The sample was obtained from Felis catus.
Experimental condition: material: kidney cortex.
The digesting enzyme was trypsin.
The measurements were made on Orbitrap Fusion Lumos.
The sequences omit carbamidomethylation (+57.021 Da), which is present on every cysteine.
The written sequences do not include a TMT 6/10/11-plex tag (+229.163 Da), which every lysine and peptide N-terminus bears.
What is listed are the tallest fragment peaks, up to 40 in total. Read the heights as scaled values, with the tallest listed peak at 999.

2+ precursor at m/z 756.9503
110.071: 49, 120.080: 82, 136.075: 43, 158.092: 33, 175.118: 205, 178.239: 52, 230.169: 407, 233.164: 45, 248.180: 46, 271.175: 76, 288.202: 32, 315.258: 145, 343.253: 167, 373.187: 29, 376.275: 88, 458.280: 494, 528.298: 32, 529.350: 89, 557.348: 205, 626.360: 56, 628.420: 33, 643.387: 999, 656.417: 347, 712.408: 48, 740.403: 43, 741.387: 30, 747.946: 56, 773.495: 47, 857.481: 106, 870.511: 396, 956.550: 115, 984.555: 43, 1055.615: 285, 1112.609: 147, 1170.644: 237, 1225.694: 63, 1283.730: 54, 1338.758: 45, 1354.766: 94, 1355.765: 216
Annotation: 175.12 is y(1) +R | 288.20 is y(2) +L | 529.35 is y(5) +AGI | 643.39 is y(6) +N | 857.48 is y(8) +VN[Deamidated] | 956.55 is y(9) +V | 1055.62 is y(10) +V | 1170.64 is y(11) +D | 343.25 is b(1) +I | 458.28 is b(2) +D | 557.35 is b(3) +V | 656.42 is b(4) +V | 870.51 is b(6) +VN[Deamidated] | 984.56 is b(7) +N | 1112.61 is b(9) +AG | 1225.69 is b(10) +I | 158.09 is y(1)-17 | 271.18 is y(2)-17 | 626.36 is y(6)-17 | 741.39 is y(7)-17 | 315.26 is a(1) | 628.42 is a(4) | 747.95 is parent-18^2 | 230.17 is intact tag
Best hit: IDVVVN[Deamidated]NAGILR (very high)
PTMs: deamidation on N6 | Elemental formula: C64[13C]4H118N17[15N]O20 | Explained intensity: 82% | Cleavages seen: 9 of 11 | From protein: Hydroxysteroid 17-beta dehydrogenase 4 (HSD17B4, A0ABI7YI61) | Organism: Felis catus